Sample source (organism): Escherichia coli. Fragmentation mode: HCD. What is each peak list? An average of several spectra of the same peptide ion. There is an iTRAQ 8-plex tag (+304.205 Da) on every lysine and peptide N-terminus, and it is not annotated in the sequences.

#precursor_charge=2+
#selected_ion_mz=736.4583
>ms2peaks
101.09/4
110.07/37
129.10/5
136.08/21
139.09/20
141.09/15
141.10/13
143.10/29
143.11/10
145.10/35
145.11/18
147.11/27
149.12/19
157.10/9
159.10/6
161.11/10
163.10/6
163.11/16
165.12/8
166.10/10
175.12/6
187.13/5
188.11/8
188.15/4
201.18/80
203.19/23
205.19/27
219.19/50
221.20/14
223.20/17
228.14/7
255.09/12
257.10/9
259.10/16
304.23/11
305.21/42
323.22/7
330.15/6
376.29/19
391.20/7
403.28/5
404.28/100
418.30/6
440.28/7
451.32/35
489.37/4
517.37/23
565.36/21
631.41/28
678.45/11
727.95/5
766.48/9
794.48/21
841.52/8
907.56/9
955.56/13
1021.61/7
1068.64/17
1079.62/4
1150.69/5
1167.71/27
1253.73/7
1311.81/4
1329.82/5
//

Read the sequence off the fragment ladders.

For the precursor at m/z 736.4583 in charge state 2+, the neutral mass is 1470.902 Da.

y ladder, starting at 19.018 for water plus a proton, read from the C-terminus:
y1 451.32: +432.30 = K(+304.21)
y2 565.36: +114.04 = N
y3 678.45: +113.09 = L/I
y4 841.52: +163.07 = Y
y5 955.56: +114.04 = N
y6 1068.64: +113.08 = L/I
Subtract the last y ion from the whole peptide (MH+): 403.27 = V with the terminal +304.21

The b series is read from the N-terminus and starts from a proton (1.007):
b1 404.28: +403.27 = V with the terminal +304.21
b2 517.37: +113.09 = L/I
b3 631.41: +114.04 = N
b4 794.48: +163.07 = Y
b5 907.56: +113.08 = L/I
b6 1021.61: +114.05 = N
Delta mass, final b ion to full peptide (MH+ minus water): 432.29 = K(+304.21)

This spectrum was matched to VINYLNK, which has a computed mass of 1470.902 Da. The masses do not tell L from I, so that choice is not read from the ladders.

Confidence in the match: almost certain
Identified fragments:
451.32 y1+
565.36 y2+
678.45 y3+
841.52 y4+
955.56 y5+
1068.64 y6+
404.28 b1+
517.37 b2+
631.41 b3+
794.48 b4+
907.56 b5+
1021.61 b6+
376.29 a1+
489.37 a2+
766.48 a4+
727.95 precursor-NH3++
391.20 int(INY)
136.08 imm Y
305.21 tag ion